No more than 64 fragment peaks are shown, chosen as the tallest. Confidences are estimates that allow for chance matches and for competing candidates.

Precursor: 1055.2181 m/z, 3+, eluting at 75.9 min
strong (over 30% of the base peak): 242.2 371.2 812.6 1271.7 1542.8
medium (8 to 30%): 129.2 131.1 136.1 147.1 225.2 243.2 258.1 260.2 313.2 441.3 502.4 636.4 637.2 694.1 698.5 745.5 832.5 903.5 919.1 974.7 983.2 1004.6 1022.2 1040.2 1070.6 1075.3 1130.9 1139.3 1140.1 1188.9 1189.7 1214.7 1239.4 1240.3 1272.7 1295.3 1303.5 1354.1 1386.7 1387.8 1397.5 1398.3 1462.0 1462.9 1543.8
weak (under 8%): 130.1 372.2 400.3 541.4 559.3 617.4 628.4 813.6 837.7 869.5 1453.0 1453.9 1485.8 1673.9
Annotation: 242.2 b(2), 1271.7 y(12), 371.2 b(3), 1139.3 y(21)++, 1272.7 y(12) isotope, 1386.7 y(13), 1239.4 y(23)++, 225.2 b(2)-NH3, 1462.0 y(27)++, 1387.8 y(13) isotope, 1075.3 y(20)++, 1188.9 y(22)++, 260.2 y(2), 147.1 y(1), 1397.5 y(26)++, 636.4 y(12)++, 1214.7 y(11), 903.5 y(8), 919.1 y(17)++, 1303.5 y(24)++, 1354.1 y(25)++, 502.4 y(4), 1004.6 y(9), 983.2 y(18)++, 136.1 Y immonium, 832.5 y(7), 441.3 b(4)-NH3, 694.1 y(13)++, 745.5 y(6), 129.2 y(1)-H2O, 617.4 y(5), 541.4 b(5)-H2O, 1673.9 y(16), 837.7 y(16)++, 1485.8 y(14), 559.3 b(5)
Best candidate: LQESTQTVQALQYSTVDGPLTASKDLEIK (high)
Mods: none; Molecular formula: C137H227N35O50; Calculated monoisotopic mass: 3162.6296 Da; Share of listed intensity explained: 56%; Cleavages seen: 23 of 28; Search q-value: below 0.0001; Protein: Serine/threonine-protein kinase MRCK alpha (CDC42BPA, Q5VT25); Location: 462-490; Protein's organism: Homo sapiens; Observed mass: 3162.632 Da; Order taken from the database: L1-Q2, A10-L11, S14-T15, P19-L20, L26-E27

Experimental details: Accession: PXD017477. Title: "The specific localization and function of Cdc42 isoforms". The analysed material came from Homo sapiens. Recorded for this sample: strain: HEK; material: cell lysate; extract: GFP-Trap immunoprecipitation, on-bead trypsin/LysC digest; time: 2 days after transfection. Proteins were cut into peptides with trypsin. Acquisition: HCD on Orbitrap Fusion. Fragment tolerance: 0.5 m/z.